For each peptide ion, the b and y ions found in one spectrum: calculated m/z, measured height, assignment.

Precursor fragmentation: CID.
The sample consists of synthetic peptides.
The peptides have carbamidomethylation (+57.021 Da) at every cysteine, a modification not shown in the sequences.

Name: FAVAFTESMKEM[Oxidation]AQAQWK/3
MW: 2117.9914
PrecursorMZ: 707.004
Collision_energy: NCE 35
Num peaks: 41
219.113 7 b2
231.129 1 y3++
318.181 9 b3
333.192 4 y2
366.195 2 y6++
389.218 6 b4
439.713 3 y7++
461.251 4 y3
504.234 4 y8++
532.288 7 y4
536.287 8 b5
568.282 12 y9++
621.297 8 b11++
633.802 12 y10++
637.334 8 b6
660.346 11 y5
677.318 19 y11++
694.815 43 b12++
730.333 7 b13++
731.383 10 y6
741.839 15 y12++
766.377 6 b7
792.363 51 y13++
794.363 9 b14++
829.881 8 b15++
853.409 4 b8
865.897 88 y14++
878.419 5 y7
893.911 8 b16++
901.416 100 y15++
950.950 86 y16++
984.450 4 b9
986.469 18 y17++
986.950 18 b17++
1007.461 2 y8
1112.544 3 b10
1135.556 3 y9
1241.587 1 b11
1266.597 3 y10
1388.622 1 b12
1459.660 1 b13

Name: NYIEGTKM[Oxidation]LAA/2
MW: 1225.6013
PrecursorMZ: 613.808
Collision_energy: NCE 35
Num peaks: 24
274.176 1 y3
275.157 1 y5++
278.114 8 b2
354.191 1 y7++
391.198 20 b3
421.212 2 y4
475.255 2 y9++
477.223 10 b8++
520.240 27 b4
533.766 29 b9++
549.307 5 y5
556.786 1 y10++
569.284 100 b10++
577.262 1 b5
650.354 2 y6
678.309 8 b6
707.376 14 y7
806.404 3 b7
836.418 20 y8
949.502 14 y9
953.440 7 b8
1066.524 10 b9
1112.566 1 y10
1137.561 1 b10

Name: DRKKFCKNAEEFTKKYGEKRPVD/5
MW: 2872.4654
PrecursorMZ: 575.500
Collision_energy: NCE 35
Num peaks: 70
205.459 1 y5+++
233.113 2 y2
248.473 1 y6+++
264.666 4 b4++
267.480 1 y7+++
272.135 8 b2
279.146 2 b6+++
307.685 8 y5++
330.166 8 y3
338.200 5 b5++
359.859 5 b8+++
364.533 4 y9+++
372.206 4 y6++
383.538 8 b9+++
400.230 11 b3
407.231 3 y10+++
418.216 9 b6++
426.552 11 b10+++
440.914 14 y11+++
469.566 18 b11+++
482.248 36 y8++
482.263 36 b7++
486.267 18 y4
489.937 100 y12+++
518.589 28 b12+++
528.325 21 b4
532.951 22 y13+++
539.285 7 b8++
546.296 47 y9++
552.272 12 b13+++
574.803 1 b9++
594.970 11 b14+++
599.644 6 y15+++
610.343 20 y10++
614.362 18 y5
639.325 61 b10++
660.867 69 y11++
680.357 17 y17+++
692.023 11 b16+++
703.846 65 b11++
711.030 10 b17+++
733.700 7 y18+++
734.401 42 y12++
743.405 6 y6
754.044 17 b18+++
777.380 20 b12++
782.723 6 y19+++
796.742 6 b19+++
798.923 33 y13++
800.426 27 y7
825.421 3 y20+++
827.904 9 b13++
835.424 3 b6
848.776 5 b20+++
863.444 7 y14++
891.951 3 b14++
898.963 4 y15++
914.150 1 b22+++
920.153 4 y22+++
955.984 5 y16++
955.999 5 b15++
963.489 14 y8
963.519 14 b7
1037.531 1 b16++
1077.562 1 b8
1091.584 3 y9
1130.563 1 b18++
1148.599 1 b9
1277.642 1 b10
1654.801 1 b13

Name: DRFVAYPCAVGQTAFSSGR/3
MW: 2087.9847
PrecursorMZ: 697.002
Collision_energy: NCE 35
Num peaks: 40
210.106 1 b3++
232.140 18 y2
272.135 12 b2
277.140 6 y5++
295.158 6 b5++
319.172 29 y3
363.182 4 y7++
406.204 35 y4
419.204 6 b3
425.216 14 b7++
427.212 8 y8++
455.723 18 y9++
505.232 10 b8++
505.257 10 y10++
518.272 10 b4
540.750 51 b9++
540.775 51 y11++
553.273 65 y5
589.309 41 b5
590.284 100 b10++
618.795 43 b11++
624.310 81 y6
669.317 66 y13++
725.358 38 y7
733.348 63 b13++
752.373 44 b6
768.867 65 b14++
842.401 33 b15++
849.425 15 b7
853.416 35 y8
885.917 86 b16++
909.436 21 y17++
910.438 56 y9
929.433 54 b17++
1009.456 16 b8
1009.506 16 y10
1080.493 17 b9
1080.543 17 y11
1179.562 13 b10
1236.583 8 b11

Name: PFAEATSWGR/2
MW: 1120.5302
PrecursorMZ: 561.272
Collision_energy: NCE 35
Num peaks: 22
175.119 1 y1
232.140 5 y2
245.128 30 b2
303.653 1 y5++
316.166 17 b3
339.172 1 y6++
403.693 2 y7++
418.220 10 y3
439.212 1 y8++
445.208 21 b4
505.252 20 y4
512.746 4 y9++
516.245 18 b5
606.299 36 y5
617.293 6 b6
677.337 45 y6
704.325 3 b7
806.379 29 y7
877.416 100 y8
890.404 1 b8
947.426 1 b9
1024.485 15 y9